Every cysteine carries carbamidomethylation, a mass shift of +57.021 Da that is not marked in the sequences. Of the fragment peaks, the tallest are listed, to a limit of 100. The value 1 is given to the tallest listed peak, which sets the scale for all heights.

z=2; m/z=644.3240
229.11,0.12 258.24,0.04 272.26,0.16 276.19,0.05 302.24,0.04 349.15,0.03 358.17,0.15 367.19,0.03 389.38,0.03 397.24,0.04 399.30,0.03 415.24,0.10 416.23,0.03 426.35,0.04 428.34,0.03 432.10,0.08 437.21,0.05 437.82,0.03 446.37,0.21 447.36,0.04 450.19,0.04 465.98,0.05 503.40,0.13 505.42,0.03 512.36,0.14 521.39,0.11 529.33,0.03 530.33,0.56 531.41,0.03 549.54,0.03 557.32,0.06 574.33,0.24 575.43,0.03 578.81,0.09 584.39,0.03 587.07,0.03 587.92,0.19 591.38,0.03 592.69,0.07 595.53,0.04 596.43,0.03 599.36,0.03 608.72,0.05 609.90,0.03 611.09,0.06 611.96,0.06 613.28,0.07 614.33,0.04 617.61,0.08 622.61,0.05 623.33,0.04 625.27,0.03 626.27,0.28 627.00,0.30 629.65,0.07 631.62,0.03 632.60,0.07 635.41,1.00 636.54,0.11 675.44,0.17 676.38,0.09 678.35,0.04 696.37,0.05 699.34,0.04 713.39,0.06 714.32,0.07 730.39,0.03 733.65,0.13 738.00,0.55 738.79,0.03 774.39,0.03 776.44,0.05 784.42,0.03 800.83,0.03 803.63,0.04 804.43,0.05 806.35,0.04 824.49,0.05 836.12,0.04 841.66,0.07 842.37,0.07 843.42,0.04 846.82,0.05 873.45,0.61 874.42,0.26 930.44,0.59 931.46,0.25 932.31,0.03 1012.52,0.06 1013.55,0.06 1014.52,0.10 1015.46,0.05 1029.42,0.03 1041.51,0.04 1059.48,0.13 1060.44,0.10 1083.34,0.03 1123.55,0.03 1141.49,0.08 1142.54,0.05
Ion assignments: 276.19 is y2, 389.38 is y3, 446.37 is y4, 574.33 is y5, 675.44 is y6, 776.44 is y7, 873.45 is y8, 930.44 is y9, 1059.48 is y10, 530.33 is y10++, 587.92 is y11++, 229.11 is b2, 358.17 is b3, 415.24 is b4, 512.36 is b5, 613.28 is b6, 714.32 is b7, 842.37 is b8, 1012.52 is b10, 1141.49 is b11, 557.32 is y5-NH3, 1041.51 is y10-H2O, 521.39 is y10-H2O++, 578.81 is y11-H2O++, 397.24 is b4-H2O, 696.37 is b7-H2O, 824.49 is b8-H2O, 1123.55 is b11-H2O, 635.41 is prec-H2O++, 416.23 is b4 isotope, 447.36 is y4 isotope, 575.43 is y5 isotope, 676.38 is y6 isotope, 843.42 is b8 isotope, 874.42 is y8 isotope, 931.46 is y9 isotope, 1060.44 is y10 isotope, 1142.54 is b11 isotope
First choice: LDEGPTTQGLEK (0.99)
Formula: C54H90N14O22
Calculated monoisotopic mass: 1286.6354 Da
Precursor error: -1.5 ppm
Explained intensity: 60%
Bonds covered: 11 of 11

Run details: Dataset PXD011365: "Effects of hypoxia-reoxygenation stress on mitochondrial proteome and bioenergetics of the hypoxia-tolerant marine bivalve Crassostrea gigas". Organism(s): Magallana gigas. Sample details: material: gill mitochondria; extract: phosphoprotein-enriched mitochondrial proteins. The protease here was trypsin. Fragment masses are of low resolution, good to about 0.5 m/z.